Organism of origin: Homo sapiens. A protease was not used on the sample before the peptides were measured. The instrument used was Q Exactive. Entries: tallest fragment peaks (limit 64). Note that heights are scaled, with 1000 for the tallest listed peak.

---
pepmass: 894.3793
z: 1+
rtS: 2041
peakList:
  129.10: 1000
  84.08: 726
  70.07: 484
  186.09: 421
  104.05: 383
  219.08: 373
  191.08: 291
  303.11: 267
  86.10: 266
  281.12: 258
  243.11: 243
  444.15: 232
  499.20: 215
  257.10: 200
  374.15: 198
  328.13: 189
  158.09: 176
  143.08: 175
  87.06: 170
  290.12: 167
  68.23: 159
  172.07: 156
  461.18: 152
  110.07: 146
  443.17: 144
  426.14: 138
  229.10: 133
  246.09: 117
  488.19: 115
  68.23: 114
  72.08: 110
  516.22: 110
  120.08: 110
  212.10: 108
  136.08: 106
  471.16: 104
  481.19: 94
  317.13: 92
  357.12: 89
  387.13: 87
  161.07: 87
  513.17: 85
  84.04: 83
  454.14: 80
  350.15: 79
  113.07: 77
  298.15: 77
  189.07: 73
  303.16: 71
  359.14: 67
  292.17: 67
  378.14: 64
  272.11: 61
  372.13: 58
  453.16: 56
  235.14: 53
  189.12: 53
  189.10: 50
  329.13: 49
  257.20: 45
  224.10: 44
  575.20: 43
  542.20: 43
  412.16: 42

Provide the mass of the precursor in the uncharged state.
Computed: 893.372 Da. Method: (m/z − 1.00728) × 1.

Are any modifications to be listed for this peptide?
No, nothing to report.

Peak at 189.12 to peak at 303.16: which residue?
The step is 114.04; asparagine (N) has residue mass 114.04 and matches it.

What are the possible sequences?
SMANGMNAV (very high)

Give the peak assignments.
72.08 is imm(V); 87.06 is imm(N); 104.05 is imm(M); 189.12 is y2; 191.08 is a2; 219.08 is b2; 243.11 is int(ANG); 290.12 is b3; 303.11 is int(NGM); 303.16 is y3; 317.13 is int(MAN); 374.15 is int(MANG); 387.13 is b4-NH3; 443.17 is b5-H2O; 444.15 is b5-NH3; 461.18 is b5; 575.20 is b6-NH3

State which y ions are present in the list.
y2 and y3.

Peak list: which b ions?
b2, b3 and b5.

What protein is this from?
Ras-related protein Rab-40C (RAB40C, Q96S21), residues 226 to 234.

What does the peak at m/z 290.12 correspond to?
For m/z 290.12, the assignment is b3: the first 3 residues (SMA), charge 1+.